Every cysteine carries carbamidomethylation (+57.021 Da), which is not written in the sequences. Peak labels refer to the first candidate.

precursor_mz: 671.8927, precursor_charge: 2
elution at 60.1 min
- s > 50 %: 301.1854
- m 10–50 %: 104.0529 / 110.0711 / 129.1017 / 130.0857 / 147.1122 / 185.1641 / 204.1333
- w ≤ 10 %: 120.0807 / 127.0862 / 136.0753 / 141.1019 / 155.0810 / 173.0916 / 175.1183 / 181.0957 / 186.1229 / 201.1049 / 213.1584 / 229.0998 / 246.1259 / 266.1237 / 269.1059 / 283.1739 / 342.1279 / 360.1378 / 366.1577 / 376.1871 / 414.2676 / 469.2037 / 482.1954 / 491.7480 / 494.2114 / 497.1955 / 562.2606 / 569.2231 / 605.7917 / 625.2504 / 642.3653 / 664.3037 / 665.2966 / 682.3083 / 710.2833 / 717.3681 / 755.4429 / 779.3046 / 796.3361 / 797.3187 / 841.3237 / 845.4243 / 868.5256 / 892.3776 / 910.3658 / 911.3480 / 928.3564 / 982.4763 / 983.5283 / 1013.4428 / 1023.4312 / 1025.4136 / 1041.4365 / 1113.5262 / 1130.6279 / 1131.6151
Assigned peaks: 147.1122 -> y1 | 642.3653 -> y5 | 755.4429 -> y6 | 868.5256 -> y7 | 1130.6279 -> y9 | 213.1584 -> b2 | 129.1017 -> y1-H2O | 130.0857 -> y1-NH3 | 185.1641 -> a2 | 120.0807 -> immonium F
Proposed sequence: VIFDLLNQRPK
Posterior probability: 99%
Molecular formula: C62H103N17O16; Intensity explained: 19%; Bonds covered: 5 of 10; Taxon: Nitrospira moscoviensis; Measured neutral mass: 1341.771 Da

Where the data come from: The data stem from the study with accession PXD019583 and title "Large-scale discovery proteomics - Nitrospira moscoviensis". The sample was sourced from Nitrospira moscoviensis. Conditions of this sample: run type: fraction series; strain: M-1; genome: NZ_CP011801.1; material: cells; medium: NOB mineral salts medium with nitrite; setting: membrane bioreactor, steady state; extract: soluble protein fraction, high pH reversed-phase fractionated; fraction: high pH fraction 8. The digesting enzyme was trypsin. Instrument for these spectra: Q Exactive.